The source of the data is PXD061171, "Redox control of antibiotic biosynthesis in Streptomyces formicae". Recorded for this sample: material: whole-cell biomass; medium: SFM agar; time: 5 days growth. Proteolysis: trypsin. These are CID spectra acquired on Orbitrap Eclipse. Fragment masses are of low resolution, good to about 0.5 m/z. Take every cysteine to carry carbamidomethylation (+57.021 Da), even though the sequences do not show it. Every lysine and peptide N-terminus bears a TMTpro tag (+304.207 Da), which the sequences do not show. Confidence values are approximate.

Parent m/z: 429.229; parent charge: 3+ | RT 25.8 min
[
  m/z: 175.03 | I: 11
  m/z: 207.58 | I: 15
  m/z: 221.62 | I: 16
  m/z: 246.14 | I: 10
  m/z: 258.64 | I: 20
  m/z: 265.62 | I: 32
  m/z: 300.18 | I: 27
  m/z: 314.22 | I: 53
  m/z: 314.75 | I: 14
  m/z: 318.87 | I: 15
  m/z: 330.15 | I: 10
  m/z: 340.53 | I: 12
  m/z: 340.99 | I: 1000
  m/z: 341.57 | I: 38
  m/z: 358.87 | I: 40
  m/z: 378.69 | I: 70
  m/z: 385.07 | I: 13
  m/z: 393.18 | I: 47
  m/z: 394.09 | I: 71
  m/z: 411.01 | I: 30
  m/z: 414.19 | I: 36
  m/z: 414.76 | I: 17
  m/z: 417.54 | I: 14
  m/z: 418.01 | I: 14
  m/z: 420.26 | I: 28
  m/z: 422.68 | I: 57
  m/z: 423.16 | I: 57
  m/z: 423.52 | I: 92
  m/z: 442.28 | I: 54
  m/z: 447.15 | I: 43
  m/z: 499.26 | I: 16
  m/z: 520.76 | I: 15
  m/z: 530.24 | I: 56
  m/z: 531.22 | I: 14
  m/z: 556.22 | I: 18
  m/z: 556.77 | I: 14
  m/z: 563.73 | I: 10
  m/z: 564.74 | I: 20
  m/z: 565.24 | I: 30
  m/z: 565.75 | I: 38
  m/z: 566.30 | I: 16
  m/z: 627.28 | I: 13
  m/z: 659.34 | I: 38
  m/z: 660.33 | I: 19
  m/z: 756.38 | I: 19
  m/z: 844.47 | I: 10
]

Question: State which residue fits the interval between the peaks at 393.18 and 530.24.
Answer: The residue mass of histidine (H) is 137.06, which matches the gap of 137.06.

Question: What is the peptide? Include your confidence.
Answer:
#1 HGQEHFAR (confidence 99%)

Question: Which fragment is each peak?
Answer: y3 393.18 | y4 530.24 | y4²⁺ 265.62 | y5 659.34 | y6²⁺ 394.09 | y7²⁺ 422.68 | b1 442.28 | b3²⁺ 314.22 | b4 756.38 | b4²⁺ 378.69 | b5²⁺ 447.15 | parent-H2O³⁺ 423.52 | y4+i 531.22 | y5+i 660.33

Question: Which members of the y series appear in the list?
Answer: y3, y4, y5, y6 and y7.

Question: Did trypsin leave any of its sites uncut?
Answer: There are none.